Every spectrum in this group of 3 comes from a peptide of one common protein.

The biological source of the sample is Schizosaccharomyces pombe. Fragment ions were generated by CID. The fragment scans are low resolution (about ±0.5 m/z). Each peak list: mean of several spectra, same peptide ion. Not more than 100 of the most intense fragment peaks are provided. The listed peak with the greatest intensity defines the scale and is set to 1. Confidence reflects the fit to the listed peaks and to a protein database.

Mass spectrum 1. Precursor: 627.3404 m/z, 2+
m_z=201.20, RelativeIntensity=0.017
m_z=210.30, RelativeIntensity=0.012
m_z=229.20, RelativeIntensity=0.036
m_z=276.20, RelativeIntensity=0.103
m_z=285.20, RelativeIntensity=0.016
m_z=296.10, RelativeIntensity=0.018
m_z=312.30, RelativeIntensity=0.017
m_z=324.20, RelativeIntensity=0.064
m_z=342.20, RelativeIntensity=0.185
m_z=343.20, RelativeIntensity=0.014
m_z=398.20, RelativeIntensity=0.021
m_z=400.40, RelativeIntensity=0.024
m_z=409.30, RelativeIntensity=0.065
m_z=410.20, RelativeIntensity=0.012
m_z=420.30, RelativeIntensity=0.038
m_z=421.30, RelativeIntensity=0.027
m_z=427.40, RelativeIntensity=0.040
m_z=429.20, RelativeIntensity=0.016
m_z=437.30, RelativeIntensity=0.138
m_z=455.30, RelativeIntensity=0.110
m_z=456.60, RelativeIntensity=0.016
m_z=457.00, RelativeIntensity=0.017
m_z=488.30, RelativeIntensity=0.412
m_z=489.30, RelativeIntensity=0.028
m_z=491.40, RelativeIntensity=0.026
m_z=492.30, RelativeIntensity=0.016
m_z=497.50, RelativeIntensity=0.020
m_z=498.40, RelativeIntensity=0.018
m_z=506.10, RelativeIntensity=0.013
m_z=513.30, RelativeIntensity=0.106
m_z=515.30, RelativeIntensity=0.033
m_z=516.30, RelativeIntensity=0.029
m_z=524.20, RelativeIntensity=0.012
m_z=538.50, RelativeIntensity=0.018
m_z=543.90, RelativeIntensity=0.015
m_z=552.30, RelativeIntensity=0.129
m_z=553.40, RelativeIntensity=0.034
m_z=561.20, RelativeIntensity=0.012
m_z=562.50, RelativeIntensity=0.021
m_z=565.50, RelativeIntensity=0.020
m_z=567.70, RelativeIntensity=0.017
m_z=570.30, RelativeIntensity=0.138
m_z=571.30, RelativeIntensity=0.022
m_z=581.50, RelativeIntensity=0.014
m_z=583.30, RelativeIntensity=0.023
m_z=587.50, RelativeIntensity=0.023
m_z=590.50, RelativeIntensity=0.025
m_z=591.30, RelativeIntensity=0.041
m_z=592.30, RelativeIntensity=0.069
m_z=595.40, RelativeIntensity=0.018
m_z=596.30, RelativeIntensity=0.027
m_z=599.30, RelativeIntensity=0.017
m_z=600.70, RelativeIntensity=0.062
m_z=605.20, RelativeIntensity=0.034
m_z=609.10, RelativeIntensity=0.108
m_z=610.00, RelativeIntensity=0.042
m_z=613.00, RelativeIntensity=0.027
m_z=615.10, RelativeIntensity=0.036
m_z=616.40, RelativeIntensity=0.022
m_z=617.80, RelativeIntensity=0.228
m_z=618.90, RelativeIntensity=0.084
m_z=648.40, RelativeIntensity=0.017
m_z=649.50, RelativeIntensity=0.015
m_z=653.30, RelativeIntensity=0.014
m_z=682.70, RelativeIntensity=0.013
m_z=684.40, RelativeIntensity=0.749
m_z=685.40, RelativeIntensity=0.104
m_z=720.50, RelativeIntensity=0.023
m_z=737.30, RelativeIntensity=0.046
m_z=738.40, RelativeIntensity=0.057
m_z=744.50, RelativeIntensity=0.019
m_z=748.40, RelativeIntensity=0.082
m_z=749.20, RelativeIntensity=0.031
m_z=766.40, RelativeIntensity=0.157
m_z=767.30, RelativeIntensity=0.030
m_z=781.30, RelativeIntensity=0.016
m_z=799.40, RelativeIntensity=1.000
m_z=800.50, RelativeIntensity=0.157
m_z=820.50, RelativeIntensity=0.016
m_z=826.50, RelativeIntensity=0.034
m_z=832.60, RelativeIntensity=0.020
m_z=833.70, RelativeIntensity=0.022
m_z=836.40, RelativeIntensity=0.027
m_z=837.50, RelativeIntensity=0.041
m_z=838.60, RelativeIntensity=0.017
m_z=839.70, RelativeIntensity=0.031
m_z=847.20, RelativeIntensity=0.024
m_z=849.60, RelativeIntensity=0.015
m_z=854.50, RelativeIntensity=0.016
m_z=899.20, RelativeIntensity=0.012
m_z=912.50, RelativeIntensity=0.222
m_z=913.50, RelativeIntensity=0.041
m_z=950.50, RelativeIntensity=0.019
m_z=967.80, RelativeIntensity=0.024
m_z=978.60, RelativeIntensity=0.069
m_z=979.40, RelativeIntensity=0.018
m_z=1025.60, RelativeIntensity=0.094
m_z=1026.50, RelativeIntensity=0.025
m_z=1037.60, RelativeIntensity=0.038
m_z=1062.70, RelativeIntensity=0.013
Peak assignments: y(2) +TR (276.20), y(4) +PD (488.30), y(6) +PV (684.40), y(7) +D (799.40), y(8) +I (912.50), y(9) +L (1025.60), y(9)++ (513.30), b(2) +EV (229.20), b(3) +L (342.20), b(4) +I (455.30), b(5) +D (570.30), b(7) +PV (766.40), b(9) +PD (978.60), b(3)-H2O (324.20), b(4)-H2O (437.30), b(5)-H2O (552.30), b(7)-H2O (748.40), a(4) (427.40), y(4) isotope (489.30), b(5)-H2O isotope (553.40), b(5) isotope (571.30), y(6) isotope (685.40), b(7) isotope (767.30), y(7) isotope (800.50), y(8) isotope (913.50), b(9) isotope (979.40), y(9) isotope (1026.50)
Call: EVLIDPVPDTR
Reliability: 99%
Other candidates: n/a

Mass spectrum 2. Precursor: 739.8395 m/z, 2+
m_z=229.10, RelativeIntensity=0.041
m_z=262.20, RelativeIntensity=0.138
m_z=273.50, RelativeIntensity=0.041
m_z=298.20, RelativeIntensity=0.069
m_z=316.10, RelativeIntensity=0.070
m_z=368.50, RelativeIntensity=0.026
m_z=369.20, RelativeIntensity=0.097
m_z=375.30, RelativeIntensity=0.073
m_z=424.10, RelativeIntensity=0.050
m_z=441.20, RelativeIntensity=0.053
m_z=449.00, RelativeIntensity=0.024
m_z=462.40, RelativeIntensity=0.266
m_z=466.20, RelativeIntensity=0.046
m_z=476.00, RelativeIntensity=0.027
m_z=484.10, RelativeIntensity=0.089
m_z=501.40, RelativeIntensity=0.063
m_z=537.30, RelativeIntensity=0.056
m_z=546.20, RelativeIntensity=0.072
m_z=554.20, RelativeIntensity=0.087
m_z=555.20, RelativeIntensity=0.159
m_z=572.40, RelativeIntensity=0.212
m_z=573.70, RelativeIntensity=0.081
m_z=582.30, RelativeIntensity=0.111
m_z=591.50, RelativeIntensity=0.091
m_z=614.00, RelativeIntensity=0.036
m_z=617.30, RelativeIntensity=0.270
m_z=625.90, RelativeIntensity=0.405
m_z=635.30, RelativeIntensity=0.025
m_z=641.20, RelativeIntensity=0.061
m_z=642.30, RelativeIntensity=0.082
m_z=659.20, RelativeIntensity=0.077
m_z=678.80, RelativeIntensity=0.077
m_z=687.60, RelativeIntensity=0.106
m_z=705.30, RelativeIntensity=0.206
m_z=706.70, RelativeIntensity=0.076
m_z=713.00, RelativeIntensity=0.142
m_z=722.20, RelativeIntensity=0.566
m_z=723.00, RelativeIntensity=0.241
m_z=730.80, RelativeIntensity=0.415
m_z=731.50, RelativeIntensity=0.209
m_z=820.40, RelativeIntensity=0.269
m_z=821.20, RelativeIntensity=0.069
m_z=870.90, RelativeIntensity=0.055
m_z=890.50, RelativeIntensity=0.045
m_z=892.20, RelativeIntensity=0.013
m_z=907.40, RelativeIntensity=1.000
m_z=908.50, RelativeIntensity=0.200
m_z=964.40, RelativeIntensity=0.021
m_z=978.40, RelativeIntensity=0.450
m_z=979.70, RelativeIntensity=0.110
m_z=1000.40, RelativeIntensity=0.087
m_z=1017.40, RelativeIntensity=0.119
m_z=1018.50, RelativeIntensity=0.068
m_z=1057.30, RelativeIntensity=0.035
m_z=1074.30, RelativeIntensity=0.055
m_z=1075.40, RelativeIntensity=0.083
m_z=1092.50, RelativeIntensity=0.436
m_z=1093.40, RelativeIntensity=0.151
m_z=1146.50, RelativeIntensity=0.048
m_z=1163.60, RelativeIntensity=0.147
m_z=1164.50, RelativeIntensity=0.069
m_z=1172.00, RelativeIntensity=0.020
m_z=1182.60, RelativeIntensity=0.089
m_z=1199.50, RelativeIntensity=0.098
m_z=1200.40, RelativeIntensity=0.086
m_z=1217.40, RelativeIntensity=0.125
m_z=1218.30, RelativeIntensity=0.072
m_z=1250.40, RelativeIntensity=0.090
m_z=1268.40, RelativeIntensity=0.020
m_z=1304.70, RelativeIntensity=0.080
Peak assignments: y(2) +SR (262.20), y(3) +L (375.30), y(4) +S (462.40), y(5) +E (591.50), y(6) +N (705.30), y(7) +D (820.40), y(8) +S (907.40), y(9) +A (978.40), y(10) +N (1092.50), y(11) +A (1163.60), y(11)++ (582.30), y(12) +S (1250.40), y(12)++ (625.90), b(2) +DL (229.10), b(3) +S (316.10), b(5) +AN (501.40), b(6) +A (572.40), b(7) +S (659.20), b(10) +DNE (1017.40), b(12) +SL (1217.40), b(13) +S (1304.70), y(8)-NH3 (890.50), y(10)-NH3 (1075.40), y(11)-NH3 (1146.50), b(3)-H2O (298.20), b(4)-H2O (369.20), b(5)-NH3 (484.10), b(6)-H2O (554.20), b(6)-NH3 (555.20), b(7)-H2O (641.20), b(7)-NH3 (642.30), b(10)-NH3 (1000.40), b(12)-H2O (1199.50), p-H2O++ (730.80), y(8) isotope (908.50), b(10) isotope (1018.50), y(10) isotope (1093.40), y(11) isotope (1164.50), b(12)-H2O isotope (1200.40), b(12) isotope (1218.30)
Call: DLSANASDNESLSR
Reliability: 99%
Other candidates: n/a

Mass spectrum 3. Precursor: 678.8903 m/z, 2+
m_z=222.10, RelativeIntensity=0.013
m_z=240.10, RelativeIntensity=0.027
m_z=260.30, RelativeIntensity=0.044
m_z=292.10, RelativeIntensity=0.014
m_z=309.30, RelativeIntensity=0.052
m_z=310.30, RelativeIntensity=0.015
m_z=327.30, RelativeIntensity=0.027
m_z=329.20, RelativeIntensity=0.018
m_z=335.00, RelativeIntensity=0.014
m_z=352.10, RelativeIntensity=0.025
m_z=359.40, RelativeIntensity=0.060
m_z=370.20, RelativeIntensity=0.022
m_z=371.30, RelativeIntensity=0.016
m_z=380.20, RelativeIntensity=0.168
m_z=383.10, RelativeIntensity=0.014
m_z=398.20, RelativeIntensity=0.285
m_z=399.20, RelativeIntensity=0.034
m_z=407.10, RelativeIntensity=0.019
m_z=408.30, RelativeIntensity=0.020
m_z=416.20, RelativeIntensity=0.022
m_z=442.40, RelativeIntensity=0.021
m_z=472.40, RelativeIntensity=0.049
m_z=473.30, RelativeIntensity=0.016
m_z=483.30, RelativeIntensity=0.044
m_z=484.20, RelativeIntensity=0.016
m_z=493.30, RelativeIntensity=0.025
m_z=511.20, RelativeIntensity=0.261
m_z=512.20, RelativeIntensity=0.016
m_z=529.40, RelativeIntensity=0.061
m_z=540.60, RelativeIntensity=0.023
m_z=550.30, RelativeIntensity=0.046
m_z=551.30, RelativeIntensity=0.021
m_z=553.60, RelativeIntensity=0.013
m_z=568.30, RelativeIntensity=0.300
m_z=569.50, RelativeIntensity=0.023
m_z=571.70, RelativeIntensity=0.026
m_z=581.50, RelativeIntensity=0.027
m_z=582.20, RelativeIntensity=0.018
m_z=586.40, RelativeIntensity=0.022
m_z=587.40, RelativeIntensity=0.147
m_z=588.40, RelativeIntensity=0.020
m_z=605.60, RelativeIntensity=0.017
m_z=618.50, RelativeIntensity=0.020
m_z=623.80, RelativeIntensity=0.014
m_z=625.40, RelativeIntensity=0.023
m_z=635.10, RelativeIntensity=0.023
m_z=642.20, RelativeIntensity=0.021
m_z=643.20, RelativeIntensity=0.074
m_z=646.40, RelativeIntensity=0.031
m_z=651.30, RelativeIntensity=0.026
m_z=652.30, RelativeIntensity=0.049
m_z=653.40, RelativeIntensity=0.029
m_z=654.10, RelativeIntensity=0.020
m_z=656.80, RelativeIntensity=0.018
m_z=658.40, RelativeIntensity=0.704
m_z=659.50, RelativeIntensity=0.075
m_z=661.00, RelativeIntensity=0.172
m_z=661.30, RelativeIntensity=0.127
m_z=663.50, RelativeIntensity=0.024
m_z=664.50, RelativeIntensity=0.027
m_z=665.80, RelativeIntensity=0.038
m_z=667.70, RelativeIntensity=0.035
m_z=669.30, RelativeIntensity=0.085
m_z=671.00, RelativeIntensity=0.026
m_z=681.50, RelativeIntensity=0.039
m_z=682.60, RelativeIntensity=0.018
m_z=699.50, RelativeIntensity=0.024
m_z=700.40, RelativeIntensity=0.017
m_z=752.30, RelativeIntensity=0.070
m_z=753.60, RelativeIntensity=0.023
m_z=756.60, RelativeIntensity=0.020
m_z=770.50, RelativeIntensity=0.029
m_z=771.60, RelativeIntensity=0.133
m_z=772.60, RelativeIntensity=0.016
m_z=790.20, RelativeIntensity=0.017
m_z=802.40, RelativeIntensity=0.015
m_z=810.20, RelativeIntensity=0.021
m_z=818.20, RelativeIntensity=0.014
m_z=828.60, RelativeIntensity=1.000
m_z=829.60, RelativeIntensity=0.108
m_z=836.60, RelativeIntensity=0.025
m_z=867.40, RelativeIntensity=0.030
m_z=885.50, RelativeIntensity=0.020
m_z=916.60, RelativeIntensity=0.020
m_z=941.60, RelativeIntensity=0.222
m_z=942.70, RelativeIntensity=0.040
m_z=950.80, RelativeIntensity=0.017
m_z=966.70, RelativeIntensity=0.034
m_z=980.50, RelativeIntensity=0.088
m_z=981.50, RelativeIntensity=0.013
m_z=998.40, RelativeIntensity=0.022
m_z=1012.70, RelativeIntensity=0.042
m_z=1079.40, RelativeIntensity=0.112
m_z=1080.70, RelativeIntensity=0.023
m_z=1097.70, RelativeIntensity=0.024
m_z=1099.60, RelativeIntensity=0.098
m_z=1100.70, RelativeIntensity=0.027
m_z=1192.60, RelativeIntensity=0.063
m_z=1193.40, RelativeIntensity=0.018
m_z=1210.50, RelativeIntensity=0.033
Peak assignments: y(2) +LK (260.30), y(3) +V (359.40), y(4) +I (472.40), y(5) +D (587.40), y(6) +A (658.40), y(7) +I (771.60), y(8) +G (828.60), y(9) +L (941.60), y(10) +A (1012.70), y(11) +S (1099.60), b(4) (416.20), b(5) +L (529.40), b(6) +G (586.40), b(7) +I (699.50), b(8) +A (770.50), b(9) +D (885.50), b(11) +IV (1097.70), b(2)-H2O (240.10), b(3)-H2O (327.30), b(4)-H2O (398.20), b(5)-H2O (511.20), b(6)-H2O (568.30), b(7)-H2O (681.50), b(9)-H2O (867.40), b(10)-H2O (980.50), b(11)-NH3 (1080.70), y(4) isotope (473.30), y(5) isotope (588.40), y(6) isotope (659.50), b(7)-H2O isotope (682.60), y(7) isotope (772.60), y(8) isotope (829.60), y(9) isotope (942.70), y(11) isotope (1100.70)
Call: EQSALGIADIVLK
Reliability: 99%
Other candidates: n/a

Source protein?
eIF-2-alpha kinase activator gcn1 (gcn1, Q10105).